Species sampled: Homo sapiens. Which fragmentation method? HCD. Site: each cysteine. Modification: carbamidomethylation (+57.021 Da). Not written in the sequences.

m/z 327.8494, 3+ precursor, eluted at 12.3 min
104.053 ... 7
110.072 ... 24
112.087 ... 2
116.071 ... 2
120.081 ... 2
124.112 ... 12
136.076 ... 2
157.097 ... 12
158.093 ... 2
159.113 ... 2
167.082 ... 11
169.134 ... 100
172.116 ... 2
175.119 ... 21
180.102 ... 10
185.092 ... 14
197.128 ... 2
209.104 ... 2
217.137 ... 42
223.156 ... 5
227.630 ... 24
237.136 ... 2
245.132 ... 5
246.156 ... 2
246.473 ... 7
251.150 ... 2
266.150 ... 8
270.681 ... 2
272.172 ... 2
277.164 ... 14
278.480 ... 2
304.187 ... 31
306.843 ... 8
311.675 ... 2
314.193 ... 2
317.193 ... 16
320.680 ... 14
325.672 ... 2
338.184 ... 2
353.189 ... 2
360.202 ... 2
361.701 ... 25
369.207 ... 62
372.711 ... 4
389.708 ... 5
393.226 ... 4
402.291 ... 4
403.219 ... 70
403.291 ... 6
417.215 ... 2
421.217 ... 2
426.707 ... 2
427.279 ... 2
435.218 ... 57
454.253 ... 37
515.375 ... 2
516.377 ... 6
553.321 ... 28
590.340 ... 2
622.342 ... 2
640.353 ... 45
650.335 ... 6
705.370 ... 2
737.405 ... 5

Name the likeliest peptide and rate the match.
LMPSVHAAR
Assignment confidence: 99%

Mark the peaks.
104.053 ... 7 M immonium
110.072 ... 24 H immonium
112.087 ... 2 R-NH3 immonium
116.071 ... 2 ?
120.081 ... 2 ?
124.112 ... 12 ?
136.076 ... 2 ?
157.097 ... 12 PS-CO internal
158.093 ... 2 y1-NH3
159.113 ... 2 ?
167.082 ... 11 PS-H2O internal
169.134 ... 100 ?
172.116 ... 2 ?
175.119 ... 21 y1
180.102 ... 10 ?
185.092 ... 14 PS internal
197.128 ... 2 ?
209.104 ... 2 HA internal
217.137 ... 42 a2
223.156 ... 5 ?
227.630 ... 24 y4^2+
237.136 ... 2 VH internal
245.132 ... 5 b2
246.156 ... 2 y2
246.473 ... 7 y7^3+
251.150 ... 2 ?
266.150 ... 8 ?
270.681 ... 2 ?
272.172 ... 2 ?
277.164 ... 14 y5^2+
278.480 ... 2 ?
304.187 ... 31 ?
306.843 ... 8 ?
311.675 ... 2 y6-H2O^2+
314.193 ... 2 a3
317.193 ... 16 y3
320.680 ... 14 y6^2+
325.672 ... 2 ?
338.184 ... 2 ?
353.189 ... 2 ?
360.202 ... 2 y7-H2O^2+
361.701 ... 25 ?
369.207 ... 62 y7^2+
372.711 ... 4 ?
389.708 ... 5 ?
393.226 ... 4 ?
402.291 ... 4 ?
403.219 ... 70 ?
403.291 ... 6 ?
417.215 ... 2 ?
421.217 ... 2 PSVH internal
426.707 ... 2 ?
427.279 ... 2 ?
435.218 ... 57 ?
454.253 ... 37 y4
515.375 ... 2 ?
516.377 ... 6 ?
553.321 ... 28 y5
590.340 ... 2 ?
622.342 ... 2 y6-H2O
640.353 ... 45 y6
650.335 ... 6 ?
705.370 ... 2 ?
737.405 ... 5 y7